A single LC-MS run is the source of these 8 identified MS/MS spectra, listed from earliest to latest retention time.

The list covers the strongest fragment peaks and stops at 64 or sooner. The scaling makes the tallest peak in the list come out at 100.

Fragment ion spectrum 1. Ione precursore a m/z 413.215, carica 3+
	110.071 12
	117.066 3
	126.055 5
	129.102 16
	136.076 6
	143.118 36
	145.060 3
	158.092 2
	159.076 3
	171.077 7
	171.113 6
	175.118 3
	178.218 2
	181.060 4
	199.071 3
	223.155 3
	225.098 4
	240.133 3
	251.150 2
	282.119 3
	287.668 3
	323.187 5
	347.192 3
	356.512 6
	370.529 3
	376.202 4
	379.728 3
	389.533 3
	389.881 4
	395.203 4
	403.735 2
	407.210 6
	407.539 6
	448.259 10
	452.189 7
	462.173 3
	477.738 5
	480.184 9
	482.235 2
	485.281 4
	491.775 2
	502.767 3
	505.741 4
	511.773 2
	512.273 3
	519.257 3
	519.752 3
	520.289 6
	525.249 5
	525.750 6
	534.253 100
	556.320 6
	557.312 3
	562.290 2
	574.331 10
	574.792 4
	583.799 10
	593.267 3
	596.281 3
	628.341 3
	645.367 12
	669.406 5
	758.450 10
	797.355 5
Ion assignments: 645.367 (y6) | 110.071 (imm H) | 448.259 (y8(2+)) | 574.331 (y5) | 758.450 (y7) | 480.184 (b5) | 171.077 (a2) | 452.189 (a5) | 556.320 (y5-18) | 407.210 (parent-18(3+)) | 520.289 (y10(2+)) | 407.539 (parent-17(3+)) | 323.187 (y6(2+)) | 574.792 (b11(2+)) | 395.203 (int. GSHL) | 181.060 (b2-18) | 485.281 (y4-18) | 376.202 (y11(3+)) | 199.071 (b2) | 628.341 (y6-17) | 379.728 (y7(2+)) | 593.267 (b6) | 347.192 (y3) | 512.273 (y10-17(2+) M+1) | 462.173 (b5-18) | 287.668 (y5(2+)) | 282.119 (int. GSH) | 511.773 (y10-17(2+)) | 491.775 (y9(2+))
Peptide call: [Gln->pyro-Glu]-QSGSHLAAREKA, probability 99%
PTMs: cyclisation to pyroglutamate on the N-terminus
Formula: C51H84N18O18
Cleavages seen: 9 of 11
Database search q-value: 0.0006
From protein: Catalase (CAT, P04040)
Protein positions: 514-525
Taxon: Homo sapiens

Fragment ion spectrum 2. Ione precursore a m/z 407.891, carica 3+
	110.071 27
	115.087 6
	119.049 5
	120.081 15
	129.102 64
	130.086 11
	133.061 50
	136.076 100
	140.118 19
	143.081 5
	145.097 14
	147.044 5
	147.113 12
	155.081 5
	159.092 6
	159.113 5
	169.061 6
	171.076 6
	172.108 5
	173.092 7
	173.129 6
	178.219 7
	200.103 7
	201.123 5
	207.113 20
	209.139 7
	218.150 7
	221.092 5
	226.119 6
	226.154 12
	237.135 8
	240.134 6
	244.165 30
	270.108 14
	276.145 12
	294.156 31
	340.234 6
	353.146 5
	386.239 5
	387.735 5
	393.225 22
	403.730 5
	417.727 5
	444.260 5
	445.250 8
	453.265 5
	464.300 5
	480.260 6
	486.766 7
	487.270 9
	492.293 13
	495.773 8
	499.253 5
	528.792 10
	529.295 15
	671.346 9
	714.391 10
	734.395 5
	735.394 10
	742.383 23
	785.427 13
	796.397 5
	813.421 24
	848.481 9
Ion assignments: 129.102 (a2) | 133.061 (y1) | 294.156 (b3) | 110.071 (imm H) | 393.225 (b4) | 270.108 (int. PGD) | 492.293 (b5) | 276.145 (b3-18) | 495.773 (b10(2+)) | 445.250 (b9(2+)) | 486.766 (b10-18(2+)) | 387.735 (b8(2+)) | 464.300 (a5)
Peptide call: GVHVVKPGDTVN, probability 99%
PTMs: none
Formula: C53H88N16O17
Cleavages seen: 7 of 11
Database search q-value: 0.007
From protein: Immunoglobulin G-binding protein A (spa, P38507)
Protein positions: 413-424
Taxon: Staphylococcus aureus

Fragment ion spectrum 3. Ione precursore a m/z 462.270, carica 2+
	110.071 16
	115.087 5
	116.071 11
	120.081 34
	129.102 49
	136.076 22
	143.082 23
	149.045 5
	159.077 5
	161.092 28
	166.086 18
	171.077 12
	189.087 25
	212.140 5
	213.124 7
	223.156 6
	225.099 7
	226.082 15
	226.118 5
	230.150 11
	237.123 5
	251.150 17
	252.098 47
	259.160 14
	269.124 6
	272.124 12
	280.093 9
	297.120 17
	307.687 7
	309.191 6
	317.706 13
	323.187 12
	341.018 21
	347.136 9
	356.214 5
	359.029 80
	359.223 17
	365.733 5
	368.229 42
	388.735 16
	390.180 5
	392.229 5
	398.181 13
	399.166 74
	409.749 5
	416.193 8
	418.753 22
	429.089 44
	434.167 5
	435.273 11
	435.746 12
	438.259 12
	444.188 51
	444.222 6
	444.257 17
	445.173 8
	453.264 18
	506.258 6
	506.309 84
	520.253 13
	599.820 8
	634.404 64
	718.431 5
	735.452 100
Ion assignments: 735.452 (y6) | 506.309 (y4) | 634.404 (y5) | 368.229 (y6(2+)) | 120.081 (imm F) | 161.092 (a2) | 189.087 (b2) | 418.753 (y7(2+)) | 166.086 (y1) | 453.264 (parent-18(2+)) | 359.223 (y6-18(2+)) | 317.706 (y5(2+)) | 171.077 (b2-18) | 323.187 (b6(2+)) | 272.124 (b3-18) | 230.150 (int. TK) | 435.273 (y3) | 309.191 (y5-17(2+)) | 718.431 (y6-17) | 212.140 (int. TK-18) | 409.749 (y7-18(2+))
Peptide call: STTKARLF, probability 99%
PTMs: none
Formula: C41H70N12O12
Cleavages seen: 7 of 7
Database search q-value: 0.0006
From protein: Protein flightless-1 homolog (FLII, Q13045)
Protein positions: 668-675
Taxon: Homo sapiens

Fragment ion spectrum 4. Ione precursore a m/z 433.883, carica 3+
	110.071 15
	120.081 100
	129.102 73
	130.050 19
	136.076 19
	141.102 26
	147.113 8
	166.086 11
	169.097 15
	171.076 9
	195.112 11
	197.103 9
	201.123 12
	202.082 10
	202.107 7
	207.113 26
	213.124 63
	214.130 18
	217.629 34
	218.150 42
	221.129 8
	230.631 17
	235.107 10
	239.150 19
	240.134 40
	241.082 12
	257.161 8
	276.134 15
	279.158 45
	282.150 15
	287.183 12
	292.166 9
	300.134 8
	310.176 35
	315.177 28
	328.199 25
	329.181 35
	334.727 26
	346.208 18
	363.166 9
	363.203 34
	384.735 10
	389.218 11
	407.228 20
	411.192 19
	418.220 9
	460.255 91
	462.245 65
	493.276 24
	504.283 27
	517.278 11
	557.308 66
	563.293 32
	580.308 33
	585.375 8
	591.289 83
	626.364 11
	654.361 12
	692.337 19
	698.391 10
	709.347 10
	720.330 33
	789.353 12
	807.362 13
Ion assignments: 120.081 (imm F) | 591.289 (b5) | 462.245 (b4) | 218.150 (y2) | 329.181 (y3-17) | 580.308 (y5) | 720.330 (b6) | 563.293 (a5) | 315.177 (b3) | 328.199 (y3-18) | 493.276 (y4) | 692.337 (a6) | 346.208 (y3) | 214.130 (b2) | 807.362 (b7) | 287.183 (a3) | 789.353 (b7-18) | 201.123 (y2-17) | 709.347 (y6) | 363.166 (int. SFQ) | 197.103 (b2-17)
Peptide call: GRTFEESFQKA, probability 99%
PTMs: none
Formula: C57H86N16O19
Cleavages seen: 8 of 10
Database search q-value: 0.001
From protein: Carbamoyl-phosphate synthase [ammonia], mitochondrial (CPS1, P31327)
Protein positions: 802-812
Taxon: Homo sapiens

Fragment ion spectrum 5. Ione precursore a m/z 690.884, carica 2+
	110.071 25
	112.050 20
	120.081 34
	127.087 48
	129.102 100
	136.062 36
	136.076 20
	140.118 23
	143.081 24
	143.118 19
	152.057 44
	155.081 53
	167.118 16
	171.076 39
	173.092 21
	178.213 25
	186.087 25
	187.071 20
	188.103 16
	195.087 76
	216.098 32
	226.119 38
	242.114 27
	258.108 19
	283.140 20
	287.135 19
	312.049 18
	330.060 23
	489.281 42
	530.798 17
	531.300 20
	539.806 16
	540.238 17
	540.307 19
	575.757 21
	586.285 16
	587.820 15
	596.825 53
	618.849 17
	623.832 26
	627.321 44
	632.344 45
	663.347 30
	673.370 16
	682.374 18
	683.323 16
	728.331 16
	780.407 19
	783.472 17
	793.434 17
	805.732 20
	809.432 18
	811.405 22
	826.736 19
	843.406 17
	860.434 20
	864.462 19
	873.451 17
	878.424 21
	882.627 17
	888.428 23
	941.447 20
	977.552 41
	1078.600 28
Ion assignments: 195.087 (b2) | 596.825 (b12(2+)) | 632.344 (b13(2+)) | 489.281 (b10(2+)) | 977.552 (b10) | 1078.600 (b11) | 623.832 (b13-17(2+)) | 110.071 (imm H) | 531.300 (b11-18(2+) M+1) | 287.135 (int. TNA) | 540.307 (b11(2+) M+1) | 864.462 (b9) | 258.108 (int. ADA) | 682.374 (parent-17(2+)) | 530.798 (b11-18(2+)) | 793.434 (b8) | 539.806 (b11(2+)) | 587.820 (b12-18(2+))
Peptide call: GHGKKVADALTNAV, probability 99%
PTMs: none
Formula: C59H101N19O19
Cleavages seen: 7 of 13
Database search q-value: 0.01
From protein: Hemoglobin subunit alpha (HBA1, P69905)
Protein positions: 58-71
Taxon: Homo sapiens

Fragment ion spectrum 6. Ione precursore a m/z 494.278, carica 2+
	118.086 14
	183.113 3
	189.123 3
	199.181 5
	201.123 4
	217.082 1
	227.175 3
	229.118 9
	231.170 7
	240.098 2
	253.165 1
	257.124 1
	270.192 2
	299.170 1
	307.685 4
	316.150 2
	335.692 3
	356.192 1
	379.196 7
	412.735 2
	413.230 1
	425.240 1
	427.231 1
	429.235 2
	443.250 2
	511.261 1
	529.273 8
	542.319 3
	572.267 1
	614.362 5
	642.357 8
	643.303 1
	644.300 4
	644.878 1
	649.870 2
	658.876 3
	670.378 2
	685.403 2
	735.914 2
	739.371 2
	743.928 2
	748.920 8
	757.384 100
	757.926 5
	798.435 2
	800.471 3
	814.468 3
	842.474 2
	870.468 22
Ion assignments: 757.384 (b7) | 870.468 (b8) | 118.086 (y1) | 229.118 (int. ID) | 529.273 (b5) | 642.357 (b6) | 379.196 (b7(2+)) | 231.170 (y2) | 614.362 (a6) | 201.123 (int. SI) | 183.113 (int. SI-18) | 429.235 (int. SIDL) | 842.474 (a8) | 739.371 (b7-18) | 316.150 (int. SID) | 270.192 (b2) | 253.165 (b2-17) | 511.261 (b5-18)
Peptide call: IRDGSIDLV, probability 99%
PTMs: none
Formula: C42H74N12O15
Cleavages seen: 5 of 8
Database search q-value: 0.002
From protein: Carbamoyl-phosphate synthase [ammonia], mitochondrial (CPS1, P31327)
Protein positions: 1427-1435
Taxon: Homo sapiens

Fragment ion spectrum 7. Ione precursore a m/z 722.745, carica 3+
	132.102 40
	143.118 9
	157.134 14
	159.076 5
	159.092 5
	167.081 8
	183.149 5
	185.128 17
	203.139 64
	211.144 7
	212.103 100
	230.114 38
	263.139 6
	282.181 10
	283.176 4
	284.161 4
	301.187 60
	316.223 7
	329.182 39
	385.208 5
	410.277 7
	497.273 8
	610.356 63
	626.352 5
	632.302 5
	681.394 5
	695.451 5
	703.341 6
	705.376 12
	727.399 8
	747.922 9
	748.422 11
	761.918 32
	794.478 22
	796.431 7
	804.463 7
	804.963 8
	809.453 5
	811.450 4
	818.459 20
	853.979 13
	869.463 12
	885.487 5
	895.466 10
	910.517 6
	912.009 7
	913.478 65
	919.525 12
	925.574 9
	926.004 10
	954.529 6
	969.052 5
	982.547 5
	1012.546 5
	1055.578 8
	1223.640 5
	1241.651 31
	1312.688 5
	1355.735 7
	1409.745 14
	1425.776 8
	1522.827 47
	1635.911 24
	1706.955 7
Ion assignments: 212.103 (b3-18) | 203.139 (y2) | 610.356 (b7) | 301.187 (a4) | 132.102 (y1) | 329.182 (b4) | 230.114 (b3) | 1241.651 (b12) | 185.128 (y2-18) | 869.463 (b17(2+)) | 919.525 (y17(2+)) | 926.004 (b18(2+)) | 282.181 (int. PLA) | 925.574 (y9) | 497.273 (int. PKDVG) | 1055.578 (b11) | 410.277 (int. PLAK) | 316.223 (y3) | 211.144 (int. PL) | 954.529 (b10) | 910.517 (y17-18(2+)) | 969.052 (y18(2+)) | 1223.640 (b12-18) | 626.352 (int. PLAKTD) | 385.208 (int. DVGI) | 159.092 (imm W) | 982.547 (b19(2+)) | 159.076 (b2) | 183.149 (int. PL-28)
Peptide call: ASAVPLAKTDTWPKDVGILAL, probability 99%
PTMs: none
Formula: C100H164N24O29
Cleavages seen: 11 of 20
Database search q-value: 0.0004
From protein: Hydroxymethylglutaryl-CoA synthase, mitochondrial (HMGCS2, P54868)
Protein positions: 39-59
Taxon: Homo sapiens

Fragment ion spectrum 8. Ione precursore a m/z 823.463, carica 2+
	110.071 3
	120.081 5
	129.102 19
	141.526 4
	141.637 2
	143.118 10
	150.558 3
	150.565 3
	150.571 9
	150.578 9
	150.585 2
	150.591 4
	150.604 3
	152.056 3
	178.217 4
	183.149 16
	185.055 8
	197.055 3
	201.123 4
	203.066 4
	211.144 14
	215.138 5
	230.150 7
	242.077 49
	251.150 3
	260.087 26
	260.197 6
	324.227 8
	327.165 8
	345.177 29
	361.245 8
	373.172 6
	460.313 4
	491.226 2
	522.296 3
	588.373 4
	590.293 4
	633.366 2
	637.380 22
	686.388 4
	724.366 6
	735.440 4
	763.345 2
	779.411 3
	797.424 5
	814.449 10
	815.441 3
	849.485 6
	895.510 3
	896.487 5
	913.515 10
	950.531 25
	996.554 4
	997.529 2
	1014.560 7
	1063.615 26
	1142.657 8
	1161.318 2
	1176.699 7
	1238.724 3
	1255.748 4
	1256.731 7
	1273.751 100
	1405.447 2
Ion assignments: 1273.751 (y11) | 242.077 (b3-18) | 345.177 (a4) | 1063.615 (y9) | 260.087 (b3) | 950.531 (y8) | 637.380 (y11(2+)) | 183.149 (int. IP-28) | 211.144 (int. IP) | 814.449 (parent-18(2+)) | 185.055 (b2-18) | 361.245 (y3) | 324.227 (int. IPL) | 1256.731 (y11-17) | 230.150 (int. TK) | 1176.699 (y10) | 373.172 (b4) | 849.485 (y7) | 260.197 (y2) | 215.138 (int. LT) | 120.081 (imm F) | 735.440 (y6) | 1255.748 (y11-18) | 203.066 (b2) | 588.373 (y5) | 686.388 (int. PLLTNF) | 201.123 (int. VT) | 460.313 (y4) | 491.226 (int. TNFQ)
Peptide call: DSGIPLLTNFQVTKL, probability 99%
PTMs: none
Formula: C75H124N18O23
Cleavages seen: 12 of 14
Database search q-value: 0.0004
From protein: Carbamoyl-phosphate synthase [ammonia], mitochondrial (CPS1, P31327)
Protein positions: 1458-1472
Taxon: Homo sapiens

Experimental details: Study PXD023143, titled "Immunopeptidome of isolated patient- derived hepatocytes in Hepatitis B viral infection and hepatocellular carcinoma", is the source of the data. The sample was prepared from Homo sapiens. Conditions of this sample: extract: HLA-I bound peptides (immunoprecipitation). There was no protease digestion in this experiment. The peptide ions were fragmented by HCD; the mass spectrometer was Orbitrap Fusion Lumos.